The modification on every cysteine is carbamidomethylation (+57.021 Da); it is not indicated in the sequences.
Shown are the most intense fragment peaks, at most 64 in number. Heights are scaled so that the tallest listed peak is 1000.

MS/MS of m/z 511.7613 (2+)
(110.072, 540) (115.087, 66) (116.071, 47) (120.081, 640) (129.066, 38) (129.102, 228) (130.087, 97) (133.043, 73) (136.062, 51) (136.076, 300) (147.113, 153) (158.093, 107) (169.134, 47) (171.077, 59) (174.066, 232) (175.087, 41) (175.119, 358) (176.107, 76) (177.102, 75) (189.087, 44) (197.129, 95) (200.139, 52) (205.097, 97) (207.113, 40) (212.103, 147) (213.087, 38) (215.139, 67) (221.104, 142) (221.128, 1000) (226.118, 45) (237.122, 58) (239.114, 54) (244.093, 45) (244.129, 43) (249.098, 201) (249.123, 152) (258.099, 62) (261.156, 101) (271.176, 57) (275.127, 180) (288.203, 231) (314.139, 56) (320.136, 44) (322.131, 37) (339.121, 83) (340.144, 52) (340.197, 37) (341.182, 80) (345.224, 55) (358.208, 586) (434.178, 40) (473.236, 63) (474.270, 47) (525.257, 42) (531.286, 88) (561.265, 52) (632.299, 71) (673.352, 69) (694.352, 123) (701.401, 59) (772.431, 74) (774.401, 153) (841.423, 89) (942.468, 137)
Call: TFTSIDPNK (confidence 99%)
Molecular formula: C45H71N11O16
Theoretical neutral mass: 1021.5080 Da
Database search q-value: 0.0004
Observed mass: 1021.508 Da
Assigned peaks:
(110.072, 540)(?) (115.087, 66)(?) (116.071, 47)(?) (120.081, 640)(imm(F)) (129.066, 38)(?) (129.102, 228)(y1-H2O) (130.087, 97)(y1-NH3) (133.043, 73)(?) (136.062, 51)(?) (136.076, 300)(?) (147.113, 153)(y1) (158.093, 107)(?) (169.134, 47)(?) (171.077, 59)(?) (174.066, 232)(?) (175.087, 41)(?) (175.119, 358)(?) (176.107, 76)(?) (177.102, 75)(?) (189.087, 44)(?) (197.129, 95)(?) (200.139, 52)(?) (205.097, 97)(?) (207.113, 40)(?) (212.103, 147)(?) (213.087, 38)(?) (215.139, 67)(?) (221.104, 142)(?) (221.128, 1000)(a2) (226.118, 45)(?) (237.122, 58)(y4++) (239.114, 54)(?) (244.093, 45)(?) (244.129, 43)(y2-NH3) (249.098, 201)(?) (249.123, 152)(b2) (258.099, 62)(?) (261.156, 101)(y2) (271.176, 57)(?) (275.127, 180)(?) (288.203, 231)(?) (314.139, 56)(?) (320.136, 44)(?) (322.131, 37)(?) (339.121, 83)(?) (340.144, 52)(?) (340.197, 37)(y3-H2O) (341.182, 80)(y3-NH3) (345.224, 55)(?) (358.208, 586)(y3) (434.178, 40)(?) (473.236, 63)(y4) (474.270, 47)(?) (525.257, 42)(?) (531.286, 88)(?) (561.265, 52)(?) (632.299, 71)(?) (673.352, 69)(y6) (694.352, 123)(?) (701.401, 59)(?) (772.431, 74)(?) (774.401, 153)(y7) (841.423, 89)(?) (942.468, 137)(?)

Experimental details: The study's record names Spodoptera frugiperda and Trichoplusia ni. The sample: strain: Sf21; material: cells; extract: tryptic peptides, high pH reversed-phase prefractionated; method: MaxQuant Andromeda peak list, HCD FTMS. The protease here was trypsin. Note that fragments of known charge are reported as if singly charged.